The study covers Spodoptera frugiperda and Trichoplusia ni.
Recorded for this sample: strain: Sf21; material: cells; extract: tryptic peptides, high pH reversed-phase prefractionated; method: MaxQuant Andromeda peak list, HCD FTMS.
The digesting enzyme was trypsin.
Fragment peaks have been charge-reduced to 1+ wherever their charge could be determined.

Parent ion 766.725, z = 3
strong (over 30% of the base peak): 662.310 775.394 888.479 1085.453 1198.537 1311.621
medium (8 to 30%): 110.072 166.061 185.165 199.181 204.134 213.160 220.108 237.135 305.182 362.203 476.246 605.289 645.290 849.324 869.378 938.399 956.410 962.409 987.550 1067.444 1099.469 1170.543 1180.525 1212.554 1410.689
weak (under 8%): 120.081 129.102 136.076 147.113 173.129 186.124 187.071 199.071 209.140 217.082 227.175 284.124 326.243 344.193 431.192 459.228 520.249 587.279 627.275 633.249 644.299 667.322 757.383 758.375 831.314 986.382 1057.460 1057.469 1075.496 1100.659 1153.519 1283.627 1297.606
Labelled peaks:
662.310 y7
1085.453 b10
1198.537 b11
775.394 y8
1311.621 b12
888.479 y9
1067.444 b10-H2O
237.135 b2
476.246 y5
204.134 y2
987.550 y10
1170.543 a11
362.203 y4
185.165 int(LV-CO)
213.160 int(LV)
605.289 y6
1410.689 b13
305.182 y3
869.378 b8
956.410 b9
1180.525 b11-H2O
938.399 b9-H2O
199.181 int(IL-CO)
645.290 y7-NH3
110.072 Imm-H
129.102 y1-H2O
644.299 y7-H2O
187.071 int(GE)
633.249 int(PGEFSD)
227.175 int(IL)
1283.627 a12
667.322 b6
431.192 int(PGEF)
758.375 y8-NH3
147.113 y1
120.081 Imm-F
217.082 int(SE)
284.124 int(PGE)
199.071 int(SE-H2O)
587.279 y6-H2O
326.243 int(ILV)
186.124 y2-H2O
520.249 b5
344.193 y4-H2O
209.140 a2
1057.460 a10
757.383 y8-H2O
Assignment: VHPGEFSDSEILVLLGENGTGK
Probability: 99%
PTMs: none; Chemical formula: C101H160N26O35; Monoisotopic mass: 2297.1539 Da; Bonds covered: 17 of 21; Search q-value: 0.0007; Order taken from the database: V1-H2, P3-E5, S7-D8